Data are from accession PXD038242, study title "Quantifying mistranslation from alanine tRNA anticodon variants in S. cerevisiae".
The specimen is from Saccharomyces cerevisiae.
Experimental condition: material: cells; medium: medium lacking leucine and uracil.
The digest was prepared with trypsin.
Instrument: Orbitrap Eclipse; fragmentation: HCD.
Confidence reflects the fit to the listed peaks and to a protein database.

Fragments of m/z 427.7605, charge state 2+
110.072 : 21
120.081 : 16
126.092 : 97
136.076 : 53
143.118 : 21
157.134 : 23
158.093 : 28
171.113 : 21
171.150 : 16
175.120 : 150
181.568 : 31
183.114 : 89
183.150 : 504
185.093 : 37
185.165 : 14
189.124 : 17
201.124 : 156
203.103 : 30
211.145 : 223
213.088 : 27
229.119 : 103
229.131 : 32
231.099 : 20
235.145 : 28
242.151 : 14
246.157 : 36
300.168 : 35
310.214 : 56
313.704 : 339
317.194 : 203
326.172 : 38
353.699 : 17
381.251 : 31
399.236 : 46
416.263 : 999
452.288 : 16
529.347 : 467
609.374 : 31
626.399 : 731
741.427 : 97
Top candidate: IDPIVAAR, secure
Mods: none | Formula: C38H67N11O11 | Calculated monoisotopic mass: 853.5022 Da | Explained intensity: 90% | Bond coverage: 7 of 7 | Species: Saccharomyces cerevisiae | Order not shown by the fragments: none
Identified fragments: y4 = 416.263, y6 = 626.399, internal PI-CO = 183.150, y5 = 529.347, y6^2+ = 313.704, internal PI = 211.145, y3 = 317.194, a2 = 201.124, y1 = 175.120, b2 = 229.119, y7 = 741.427, internal PIV = 310.214, y4-NH3 = 399.236, b3 = 326.172, internal DP-CO = 185.093, y2 = 246.157, y3-NH3 = 300.168, y2-NH3 = 229.131, y6-NH3 = 609.374, internal PIVA = 381.251, y1-NH3 = 158.093, internal DP = 213.088, internal VA-CO = 143.118, internal VA = 171.113, internal PIVAA = 452.288, internal VAA = 242.151